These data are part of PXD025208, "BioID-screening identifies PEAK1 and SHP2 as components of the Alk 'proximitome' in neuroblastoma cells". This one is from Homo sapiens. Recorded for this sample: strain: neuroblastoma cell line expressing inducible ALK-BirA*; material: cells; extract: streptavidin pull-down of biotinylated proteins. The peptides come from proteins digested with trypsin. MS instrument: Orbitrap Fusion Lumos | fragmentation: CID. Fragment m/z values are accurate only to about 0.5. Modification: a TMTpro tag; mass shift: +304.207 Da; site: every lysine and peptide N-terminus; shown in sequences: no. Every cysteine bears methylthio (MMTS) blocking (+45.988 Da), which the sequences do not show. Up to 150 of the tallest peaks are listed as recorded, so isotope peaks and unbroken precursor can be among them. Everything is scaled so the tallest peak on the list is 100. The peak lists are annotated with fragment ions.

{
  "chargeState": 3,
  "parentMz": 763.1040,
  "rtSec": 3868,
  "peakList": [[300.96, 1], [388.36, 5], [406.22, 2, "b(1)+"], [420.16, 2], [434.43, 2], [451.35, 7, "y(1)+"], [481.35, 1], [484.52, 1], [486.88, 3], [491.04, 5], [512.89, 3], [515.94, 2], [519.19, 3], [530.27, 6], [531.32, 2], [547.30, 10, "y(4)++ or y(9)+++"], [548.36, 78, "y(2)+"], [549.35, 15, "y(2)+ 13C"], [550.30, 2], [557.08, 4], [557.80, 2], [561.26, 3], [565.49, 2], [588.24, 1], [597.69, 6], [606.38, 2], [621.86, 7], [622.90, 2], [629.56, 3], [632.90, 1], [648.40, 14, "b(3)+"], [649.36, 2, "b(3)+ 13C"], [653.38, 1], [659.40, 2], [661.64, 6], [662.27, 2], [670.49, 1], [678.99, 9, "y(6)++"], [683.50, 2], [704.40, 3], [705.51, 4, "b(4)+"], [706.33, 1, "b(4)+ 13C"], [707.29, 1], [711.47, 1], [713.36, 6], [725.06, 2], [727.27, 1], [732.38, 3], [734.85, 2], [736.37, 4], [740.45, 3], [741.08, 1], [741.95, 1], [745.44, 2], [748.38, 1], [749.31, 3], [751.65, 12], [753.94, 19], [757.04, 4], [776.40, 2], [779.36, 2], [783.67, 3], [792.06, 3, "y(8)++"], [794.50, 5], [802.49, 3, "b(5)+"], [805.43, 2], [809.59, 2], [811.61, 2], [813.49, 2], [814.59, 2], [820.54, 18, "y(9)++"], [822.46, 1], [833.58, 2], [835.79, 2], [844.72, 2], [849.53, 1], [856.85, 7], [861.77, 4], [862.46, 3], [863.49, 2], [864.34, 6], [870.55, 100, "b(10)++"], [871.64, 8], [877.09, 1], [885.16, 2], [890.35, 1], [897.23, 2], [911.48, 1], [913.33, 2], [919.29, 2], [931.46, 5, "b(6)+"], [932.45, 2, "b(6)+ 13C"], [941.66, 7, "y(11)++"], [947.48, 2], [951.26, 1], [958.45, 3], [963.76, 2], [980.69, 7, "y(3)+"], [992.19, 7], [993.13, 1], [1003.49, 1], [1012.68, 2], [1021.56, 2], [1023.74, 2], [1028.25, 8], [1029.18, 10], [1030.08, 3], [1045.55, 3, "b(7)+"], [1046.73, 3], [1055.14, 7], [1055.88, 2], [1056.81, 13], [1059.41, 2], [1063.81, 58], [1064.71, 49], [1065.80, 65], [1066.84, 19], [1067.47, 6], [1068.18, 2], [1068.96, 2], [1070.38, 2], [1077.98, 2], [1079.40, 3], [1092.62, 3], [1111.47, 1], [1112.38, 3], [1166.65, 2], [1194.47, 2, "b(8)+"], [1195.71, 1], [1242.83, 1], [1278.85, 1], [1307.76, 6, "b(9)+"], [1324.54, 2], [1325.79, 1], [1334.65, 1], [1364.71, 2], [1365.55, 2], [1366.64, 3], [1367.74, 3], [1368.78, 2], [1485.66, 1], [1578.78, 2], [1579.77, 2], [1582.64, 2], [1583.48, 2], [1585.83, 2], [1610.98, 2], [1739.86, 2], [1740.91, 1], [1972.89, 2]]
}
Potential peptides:
1) TLEGPENCLKPK: 99%
Precursor mass error: +0.2 ppm; Explained intensity: 35%; Bonds covered: 10 of 11; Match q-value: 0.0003; Organism: Homo sapiens; Residues whose order the peaks leave open: L2-E3